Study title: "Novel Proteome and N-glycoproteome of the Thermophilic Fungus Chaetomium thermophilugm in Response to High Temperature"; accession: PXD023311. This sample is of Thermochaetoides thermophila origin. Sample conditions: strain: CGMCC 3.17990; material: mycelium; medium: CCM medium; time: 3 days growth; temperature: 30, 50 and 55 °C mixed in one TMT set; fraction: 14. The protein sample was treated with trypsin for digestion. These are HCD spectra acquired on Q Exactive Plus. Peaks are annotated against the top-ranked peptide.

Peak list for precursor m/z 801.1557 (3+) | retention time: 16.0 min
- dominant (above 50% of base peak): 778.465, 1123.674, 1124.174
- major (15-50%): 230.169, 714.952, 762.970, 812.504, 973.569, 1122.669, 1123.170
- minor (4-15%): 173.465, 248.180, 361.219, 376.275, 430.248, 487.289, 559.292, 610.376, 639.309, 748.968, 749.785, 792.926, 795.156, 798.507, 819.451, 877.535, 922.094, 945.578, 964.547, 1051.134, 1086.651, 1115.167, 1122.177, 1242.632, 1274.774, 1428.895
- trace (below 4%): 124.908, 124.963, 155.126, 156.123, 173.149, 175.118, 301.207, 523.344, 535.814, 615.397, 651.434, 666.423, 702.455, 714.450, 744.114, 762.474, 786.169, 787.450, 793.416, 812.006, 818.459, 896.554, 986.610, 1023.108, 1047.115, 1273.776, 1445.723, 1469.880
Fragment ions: y1 +K(+229.16) = 376.275, y2 +F = 523.344, y3 +S = 610.376, y5 +PA = 778.465, y6 +V = 877.535, y8²⁺ +PK(+229.16) = 666.423, y9 +P = 1428.895, y9²⁺ = 714.952, y11²⁺ +GK(+229.16) = 922.094, y12²⁺ +E = 986.610, y13²⁺ +E = 1051.134, b1 +(+229.16)-A = 301.207, b2 +E = 430.248, b3 +E = 559.292, b5 +GK(+229.16) = 973.569, b5²⁺ = 487.289, b6²⁺ +P = 535.814, b8²⁺ +PK(+229.16) = 762.970, b9²⁺ +V = 812.504, b11²⁺ +PA = 896.554, a5 = 945.578, parent-H2O³⁺ = 795.156, int PPK(+229.16)V = 651.434, whole tag = 230.169
Putative IDs:
- (+229.16)-AEEGK(+229.16)PPK(+229.16)VPASFK(+229.16): very high, 99%
Mods: a TMT 6/10/11-plex tag on the N-terminus, a TMT 6/10/11-plex tag on K5, a TMT 6/10/11-plex tag on K8 and a TMT 6/10/11-plex tag on K14; Molecular formula: C100[13C]16H189N21[15N]4O28; Calculated monoisotopic mass: 2400.4552 Da; Precursor error: -4.1 ppm; Share of listed intensity explained: 43%; Bonds covered: 10 of 13; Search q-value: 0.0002; Organism: Chaetomium thermophilum; Order taken from the database: G4-K5, P7-K8, P10-A11